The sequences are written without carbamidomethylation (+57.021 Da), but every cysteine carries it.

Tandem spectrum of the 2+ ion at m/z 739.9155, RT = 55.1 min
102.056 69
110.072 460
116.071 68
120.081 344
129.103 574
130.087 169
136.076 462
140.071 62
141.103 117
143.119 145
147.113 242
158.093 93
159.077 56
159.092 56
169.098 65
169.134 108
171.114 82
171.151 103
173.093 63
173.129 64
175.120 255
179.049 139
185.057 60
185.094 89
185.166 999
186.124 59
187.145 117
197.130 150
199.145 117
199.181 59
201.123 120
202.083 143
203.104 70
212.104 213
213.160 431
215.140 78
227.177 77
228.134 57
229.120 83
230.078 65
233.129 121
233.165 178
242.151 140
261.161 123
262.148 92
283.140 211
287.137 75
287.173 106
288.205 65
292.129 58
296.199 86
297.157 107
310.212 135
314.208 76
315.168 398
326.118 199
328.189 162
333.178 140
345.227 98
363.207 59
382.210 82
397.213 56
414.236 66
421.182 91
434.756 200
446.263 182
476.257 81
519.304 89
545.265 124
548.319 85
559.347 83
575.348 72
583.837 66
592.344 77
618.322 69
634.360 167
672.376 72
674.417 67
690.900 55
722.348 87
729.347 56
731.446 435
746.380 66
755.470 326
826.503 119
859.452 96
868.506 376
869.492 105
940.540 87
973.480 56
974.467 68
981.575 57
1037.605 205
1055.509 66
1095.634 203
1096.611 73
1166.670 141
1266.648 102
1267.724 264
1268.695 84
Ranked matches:
#1 VIDNPNAPVILADK (confidence 99%)
Modifications: none; Monoisotopic mass: 1477.8140 Da; Explained intensity: 33%; Backbone bonds with an ion: 10 of 13; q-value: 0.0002; Measured neutral mass: 1477.816 Da; Order not fixed by the main ion series: V1-I2, P8-V9, A12-D13
What each peak is: y1 at 147.113 | y3 at 333.178 | y4 at 446.263 | y5 at 559.347 | y7 at 755.470 | y8 at 826.503 | y9 at 940.540 | y10 at 1037.605 | y10(2+) at 519.304 | b2 at 213.160 | b3 at 328.189 | y1-18 at 129.103 | y1-17 at 130.087 | y3-18 at 315.168 | a2 at 185.166 | PNA internal at 283.140 | PVI internal at 310.212 | NAPV internal at 382.210 | PNAPVI internal at 592.344

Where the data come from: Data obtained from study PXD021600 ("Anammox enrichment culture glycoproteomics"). The study's record names Candidatus Kuenenia stuttgartensis and Candidatus Brocadia sapporoensis. Sample details: material: enrichment culture biomass. Protease for the digest: trypsin. Spectra were recorded on Q Exactive using HCD fragmentation.